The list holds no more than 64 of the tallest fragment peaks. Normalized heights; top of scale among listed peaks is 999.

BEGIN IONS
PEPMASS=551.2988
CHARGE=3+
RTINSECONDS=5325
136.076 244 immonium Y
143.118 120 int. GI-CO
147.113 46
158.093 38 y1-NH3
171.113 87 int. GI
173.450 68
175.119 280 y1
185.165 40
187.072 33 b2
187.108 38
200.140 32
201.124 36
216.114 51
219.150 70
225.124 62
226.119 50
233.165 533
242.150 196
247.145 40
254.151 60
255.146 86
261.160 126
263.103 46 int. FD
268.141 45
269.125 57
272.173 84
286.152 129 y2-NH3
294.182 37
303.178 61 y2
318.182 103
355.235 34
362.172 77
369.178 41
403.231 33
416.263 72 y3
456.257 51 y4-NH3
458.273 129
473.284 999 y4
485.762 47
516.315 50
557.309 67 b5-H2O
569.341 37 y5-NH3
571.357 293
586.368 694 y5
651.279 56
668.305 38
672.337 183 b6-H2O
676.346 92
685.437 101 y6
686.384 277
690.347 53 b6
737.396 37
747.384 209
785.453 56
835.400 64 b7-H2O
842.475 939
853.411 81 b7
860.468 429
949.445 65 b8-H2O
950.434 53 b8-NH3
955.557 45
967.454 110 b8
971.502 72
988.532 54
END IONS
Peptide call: EGIKFDYNVIGIQR [secure]
Mods: none
Elemental formula: C75H118N20O22
Theoretical neutral mass: 1650.8730 Da
Bond coverage: 9 of 13
Protein: Formimidoylglutamase (hutG, Q8RFN0)
Residues: 181-194
Protein's organism: Fusobacterium nucleatum
Stretches of unproven order: E1-G2, I3-D6
Likely co-fragmented peptide: IQLAC[+57.0215]LIDR/2 at m/z 551.31, with 242.150 = b2; 355.235 = b3; 403.231 = y3; 516.315 = y4; 676.346 = y5; 747.384 = y6; 860.468 = y7; 988.532 = y8

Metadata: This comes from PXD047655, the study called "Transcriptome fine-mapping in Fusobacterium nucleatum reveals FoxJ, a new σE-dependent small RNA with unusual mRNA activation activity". Material from Fusobacterium nucleatum subsp. nucleatum ATCC 23726 was analysed. Recorded for this sample: strain: ATCC 23726; material: cells; genome: NZ_CP028109.1. Proteolytic enzyme: trypsin. Data were collected with HCD fragmentation on Orbitrap Fusion.